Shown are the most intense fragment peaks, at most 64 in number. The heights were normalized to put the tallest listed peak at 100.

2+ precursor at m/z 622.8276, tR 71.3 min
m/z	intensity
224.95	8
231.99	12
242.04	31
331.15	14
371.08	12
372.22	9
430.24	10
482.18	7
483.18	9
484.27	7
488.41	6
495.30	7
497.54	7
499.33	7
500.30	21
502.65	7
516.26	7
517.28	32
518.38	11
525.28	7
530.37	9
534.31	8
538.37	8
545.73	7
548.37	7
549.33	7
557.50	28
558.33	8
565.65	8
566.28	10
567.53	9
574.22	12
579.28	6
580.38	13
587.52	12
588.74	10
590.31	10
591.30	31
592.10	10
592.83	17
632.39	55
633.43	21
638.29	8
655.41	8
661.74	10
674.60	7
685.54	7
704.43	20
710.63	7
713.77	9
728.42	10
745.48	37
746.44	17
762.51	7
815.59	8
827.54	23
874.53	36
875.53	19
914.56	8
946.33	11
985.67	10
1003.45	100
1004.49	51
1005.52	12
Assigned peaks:
| m/z | ion |
|---|---|
| 231.99 | y2 |
| 331.15 | y3 |
| 430.24 | y4 |
| 517.28 | y5 |
| 632.39 | y6 |
| 745.48 | y7 |
| 874.53 | y8 |
| 1003.45 | y9 |
| 566.28 | y10^2 |
| 242.04 | b2 |
| 371.08 | b3 |
| 500.30 | b4 |
| 815.59 | b7 |
| 914.56 | b8 |
| 499.33 | y5-H2O |
| 224.95 | b2-NH3 |
| 482.18 | b4-H2O |
| 483.18 | b4-NH3 |
| 728.42 | b6 or y7-NH3 |
| 518.38 | y5 M+1 |
| 633.43 | y6 M+1 |
| 746.44 | y7 M+1 |
| 875.53 | y8 M+1 |
| 1004.49 | y9 M+1 |
Proposed peptides:
#1 LQEELDSVVGR (high, 99%)
PTMs: none
Error: -0.1 ppm
Precursor neutral mass: 1243.641 Da
Order not shown by the fragments: G10-R11

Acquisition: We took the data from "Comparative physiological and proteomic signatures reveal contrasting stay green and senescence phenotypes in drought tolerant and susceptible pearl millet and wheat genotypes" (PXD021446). Species listed for the study: Triticum aestivum and [Pennisetum] glaucum subsp. monodii. Proteolysis was carried out with trypsin. Setup: LTQ Orbitrap Elite, CID. The fragment scans are low resolution (about ±0.5 m/z).